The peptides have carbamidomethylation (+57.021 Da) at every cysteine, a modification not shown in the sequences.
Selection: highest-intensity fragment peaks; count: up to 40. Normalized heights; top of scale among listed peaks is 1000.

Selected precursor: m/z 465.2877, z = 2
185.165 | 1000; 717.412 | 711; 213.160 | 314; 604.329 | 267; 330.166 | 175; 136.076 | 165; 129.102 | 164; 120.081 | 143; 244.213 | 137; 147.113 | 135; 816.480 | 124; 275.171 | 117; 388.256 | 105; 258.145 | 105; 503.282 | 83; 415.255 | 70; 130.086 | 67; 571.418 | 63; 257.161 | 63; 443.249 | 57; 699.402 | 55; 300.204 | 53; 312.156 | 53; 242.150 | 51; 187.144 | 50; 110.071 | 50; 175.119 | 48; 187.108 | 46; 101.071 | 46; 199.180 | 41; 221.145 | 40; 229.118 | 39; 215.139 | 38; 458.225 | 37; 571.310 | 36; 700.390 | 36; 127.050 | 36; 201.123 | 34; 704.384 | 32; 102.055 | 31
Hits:
1. LVLTDLQK [99%]
Precursor error: +1.6 ppm; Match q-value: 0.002; From protein: Cortexillin, putative (EHI_104560, B1N341); Position in protein: 300-307; Protein's organism: Entamoeba histolytica; Neutral mass: 928.561 Da; Residues whose order the peaks leave open: none
Assigned peaks: 185.17: a2 | 717.41: y6 | 213.16: b2 | 604.33: y5 | 330.17: int(LTD) | 129.10: y1-18 | 147.11: y1 | 816.48: y7 | 275.17: y2 | 388.26: y3 | 258.15: y2-17 | 503.28: y4 | 130.09: y1-17 | 257.16: y2-18 | 443.25: int(LTDL) | 699.40: y6-18 | 312.16: int(LTD-18) | 242.15: int(LQ) | 187.14: int(LT-28) | 101.07: Q immonium | 229.12: int(DL) | 215.14: int(LT) | 458.23: int(TDLQ) | 700.39: y6-17 | 201.12: int(DL-28)

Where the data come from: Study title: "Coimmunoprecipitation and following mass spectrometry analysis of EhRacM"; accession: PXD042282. Source organism: Entamoeba histolytica HM-1:IMSS. Conditions of this sample: strain: HM-1:IMSS; material: trophozoites; genotype: HA-EhRacM overexpression; treatment: DSP crosslinking; medium: BIS medium; extract: anti-HA co-immunoprecipitation eluate. Cleavage enzyme: trypsin. Mass spectrometer: Orbitrap Fusion Lumos.